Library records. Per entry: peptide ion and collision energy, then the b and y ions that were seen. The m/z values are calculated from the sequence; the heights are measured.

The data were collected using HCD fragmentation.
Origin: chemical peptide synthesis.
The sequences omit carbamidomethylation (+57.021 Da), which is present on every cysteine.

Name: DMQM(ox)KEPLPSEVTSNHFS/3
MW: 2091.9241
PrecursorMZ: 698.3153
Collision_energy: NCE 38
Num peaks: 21
106.050 401 y1
247.075 219 b2
253.118 163 y2
296.130 689 y5^2+
375.133 585 b3
390.177 578 y3
438.683 232 b7^2+
504.220 234 y4
504.225 234 y9^2+
522.169 449 b4
552.751 194 y10^2+
587.268 297 b10^2+
591.252 294 y5
692.300 651 y6
779.306 999 b6
791.368 351 y7
852.384 251 b15^2+
920.411 169 y8
989.443 384 b8
1007.443 293 y9
1104.496 396 y10

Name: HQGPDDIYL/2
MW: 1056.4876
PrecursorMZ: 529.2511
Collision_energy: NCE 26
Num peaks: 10
132.102 188 y1
266.125 38 b2
295.165 413 y2
325.630 22 b6^2+
382.172 20 b7^2+
535.226 18 b5
650.253 337 b6
735.356 57 y6
763.337 999 b7
926.400 278 b8

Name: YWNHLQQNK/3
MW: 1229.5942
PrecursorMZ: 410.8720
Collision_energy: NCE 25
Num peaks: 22
147.113 61 y1
261.156 55 y2
301.130 61 b4^2+
315.682 25 y5^2+
350.150 71 b2
357.672 6 b5^2+
384.212 238 y6^2+
389.214 63 y3
421.701 14 b6^2+
441.233 800 y7^2+
464.193 9 b3
485.730 3 b7^2+
517.273 169 y4
534.273 999 y8^2+
542.752 10 b8^2+
601.252 38 b4
630.357 171 y5
714.336 8 b5
767.416 115 y6
842.394 16 b6
881.459 32 y7
970.453 2 b7

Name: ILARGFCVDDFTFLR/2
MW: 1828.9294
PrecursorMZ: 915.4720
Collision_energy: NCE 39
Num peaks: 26
175.119 893 y1
227.175 441 b2
288.203 145 y2
298.213 69 b3
409.721 38 b7^2+
435.271 109 y3
454.314 196 b4
511.335 39 b5
536.319 77 y4
574.282 69 b10^2+
658.404 84 b6
683.388 986 y5
798.414 540 y6
802.388 63 y13^2+
818.434 95 b7
913.441 174 y7
917.503 67 b8
1012.510 130 y8
1032.530 590 b9
1147.556 999 b10
1172.541 188 y9
1294.625 61 b11
1319.609 91 y10
1376.630 402 y11
1395.673 81 b12
1542.741 81 b13

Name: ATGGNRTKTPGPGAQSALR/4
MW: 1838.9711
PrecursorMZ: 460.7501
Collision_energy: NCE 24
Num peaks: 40
173.092 160 b2
175.119 35 y1
180.124 6 y3^2+
223.640 25 y4^2+
287.669 40 y5^2+
288.203 52 y2
323.188 10 y6^2+
359.240 95 y3
380.204 39 b12^3+
393.714 2 b8^2+
399.211 26 b13^3+
400.225 37 y8^2+
422.890 51 b14^3+
428.574 30 y13^3+
428.735 6 y9^2+
444.238 16 b9^2+
446.272 434 y4
465.576 17 b15^3+
477.262 60 y10^2+
494.587 13 b16^3+
521.275 63 b11^2+
527.786 14 y11^2+
537.629 19 y16^3+
556.636 999 y17^3+
569.802 19 b12^2+
574.331 142 y5
590.319 426 y18^3+
598.313 123 b13^2+
633.831 206 b14^2+
642.357 59 y13^2+
645.368 21 y6
658.327 6 b7
697.860 44 b15^2+
702.389 37 y7
741.376 8 b16^2+
786.422 3 b8
799.442 9 y8
856.464 5 y9
887.469 4 b9
953.516 5 y10

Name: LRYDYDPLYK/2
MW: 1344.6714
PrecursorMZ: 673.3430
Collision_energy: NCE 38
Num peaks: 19
147.113 208 y1
270.192 52 b2
310.176 319 y2
356.177 4 b5^2+
413.690 43 b6^2+
423.260 40 y3
433.256 18 b3
462.217 11 b7^2+
520.313 122 y4
548.283 281 b4
635.340 2 y5
711.346 87 b5
798.403 5 y6
826.373 999 b6
913.430 2 y7
923.426 53 b7
1036.510 68 b8
1076.494 3 y8
1199.573 5 b9

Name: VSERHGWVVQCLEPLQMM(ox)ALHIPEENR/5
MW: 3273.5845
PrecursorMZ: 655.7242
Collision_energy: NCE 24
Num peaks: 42
175.119 19 y1
187.108 12 b2
274.127 17 y4^2+
289.162 29 y2
322.654 36 y5^2+
393.540 103 b10^3+
418.204 11 y3
426.709 25 b7^2+
446.884 179 b11^3+
447.725 13 y7^2+
452.885 12 y11^3+
476.243 59 b8^2+
484.579 77 b12^3+
495.571 33 y12^3+
525.778 128 b9^2+
527.593 58 b13^3+
533.266 9 y13^3+
539.786 25 y9^2+
559.944 42 b14^3+
565.617 834 y14^3+
589.807 432 b10^2+
608.631 16 y15^3+
609.310 26 b5
640.325 22 b16^3+
644.300 282 y5
666.332 24 b6
669.822 821 b11^2+
678.824 137 y11^2+
726.364 507 b12^2+
742.853 140 y12^2+
757.384 45 y6
790.886 531 b13^2+
799.395 49 y13^2+
839.412 48 b14^2+
847.921 999 y14^2+
852.411 16 b7
894.443 24 y7
895.954 30 b15^2+
912.443 95 y15^2+
951.480 27 b8
1050.548 20 b9
1178.607 11 b10